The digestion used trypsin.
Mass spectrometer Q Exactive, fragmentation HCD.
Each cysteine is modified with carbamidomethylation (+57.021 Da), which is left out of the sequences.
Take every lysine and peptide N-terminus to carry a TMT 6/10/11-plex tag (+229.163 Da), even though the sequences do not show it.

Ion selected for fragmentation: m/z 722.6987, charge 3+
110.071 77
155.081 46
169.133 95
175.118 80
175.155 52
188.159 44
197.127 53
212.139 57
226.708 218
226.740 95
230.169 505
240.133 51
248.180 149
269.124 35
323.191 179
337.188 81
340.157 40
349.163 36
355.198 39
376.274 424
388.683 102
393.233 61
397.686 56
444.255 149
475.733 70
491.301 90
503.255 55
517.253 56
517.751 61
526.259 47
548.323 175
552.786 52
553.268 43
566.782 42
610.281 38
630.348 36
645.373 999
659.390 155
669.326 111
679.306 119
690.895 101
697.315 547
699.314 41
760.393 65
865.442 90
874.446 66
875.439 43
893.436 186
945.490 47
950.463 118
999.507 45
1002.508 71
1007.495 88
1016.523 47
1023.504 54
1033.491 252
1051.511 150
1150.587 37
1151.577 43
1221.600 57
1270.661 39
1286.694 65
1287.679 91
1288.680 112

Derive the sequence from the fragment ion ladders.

The neutral mass of the precursor (m/z 722.6987, 3+) is 2165.074 Da.

The y series goes from the C-terminus, and its starting value is water plus a proton (19.018):
y1 376.274: +357.256 = K(+229.16)
y2 491.301: +115.027 = D
y3 548.323: +57.022 = G
y4 645.373: +97.050 = P
y5 760.393: +115.020 = D
y6 874.446: +114.053 = N
y7 945.490: +71.044 = A
y8 1016.523: +71.033 = A
Beyond the last y ion, up to the whole peptide (MH+): 1149.56 = an unresolved gap

b ladder as read from the N-terminus, with a proton (1.007) as the base:
b1 393.233: +392.226 = Y with the terminal +229.16
b2 553.268: +160.035 = C(+57.02)
b3 610.281: +57.013 = G
b4 697.315: +87.034 = S
b6 893.436: +196.121 = maybe P + V; order not shown
b7 950.463: +57.027 = G
b8 1051.511: +101.048 = T
b9 1150.587: +99.076 = V

Together the steps give YCGS<196.121>GTVAANDPGDK, with each open stretch written as its mass.

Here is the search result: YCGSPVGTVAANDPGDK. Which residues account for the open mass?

PV accounts for the 196.121 gap (calc. 196.121).
The whole peptide comes to 2165.083 Da, against 2165.074 measured.

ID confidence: 99%
Fragment annotation: 645.37 is y4, 697.32 is b4, 230.17 is intact tag, 376.27 is y1, 1033.49 is b8-H2O, 893.44 is b6, 323.19 is y4^2, 548.32 is y3, 1051.51 is b8, 679.31 is b4-H2O, 950.46 is b7, 669.33 is a4, 169.13 is internal PV-CO, 491.30 is y2, 865.44 is a6, 874.45 is y6, 760.39 is y5, 393.23 is b1, 1221.60 is b10, 1023.50 is a8, 197.13 is internal PV, 945.49 is y7, 1016.52 is y8, 155.08 is internal PG, 999.51 is y8-NH3, 875.44 is b6-H2O, 553.27 is b2, 1151.58 is b9 iso1, 355.20 is internal PVGT, 610.28 is b3, 1150.59 is b9